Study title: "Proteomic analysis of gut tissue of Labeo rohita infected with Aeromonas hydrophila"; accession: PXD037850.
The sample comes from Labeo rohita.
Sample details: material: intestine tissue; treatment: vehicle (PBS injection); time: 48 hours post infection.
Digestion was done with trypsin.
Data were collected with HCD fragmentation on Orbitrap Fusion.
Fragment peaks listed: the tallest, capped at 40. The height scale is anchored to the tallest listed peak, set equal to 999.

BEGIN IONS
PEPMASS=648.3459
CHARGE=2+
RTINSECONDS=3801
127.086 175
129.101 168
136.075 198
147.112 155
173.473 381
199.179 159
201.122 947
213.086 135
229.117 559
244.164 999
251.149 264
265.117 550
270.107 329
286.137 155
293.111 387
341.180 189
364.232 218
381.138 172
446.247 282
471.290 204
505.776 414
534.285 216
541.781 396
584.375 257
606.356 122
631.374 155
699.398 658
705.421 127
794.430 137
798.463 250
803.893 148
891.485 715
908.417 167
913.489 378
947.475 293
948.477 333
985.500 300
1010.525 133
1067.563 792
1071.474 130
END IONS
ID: VEGPDVDINLPK
How sure: 99%
Close rivals: none found
Molecular formula: C57H94N14O20
Mass error: +0.3 ppm
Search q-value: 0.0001
Order not fixed by the main ion series: V1-E2, N9-L10
Matched peaks:
147.112  y1
244.164  y2
471.290  y4
584.375  y5
699.398  y6
798.463  y7
913.489  y8
505.776  y9++
1067.563  y10
534.285  y10++
229.117  b2
286.137  b3
129.101  y1-H2O
201.122  a2
213.086  internal PD
270.107  internal GPD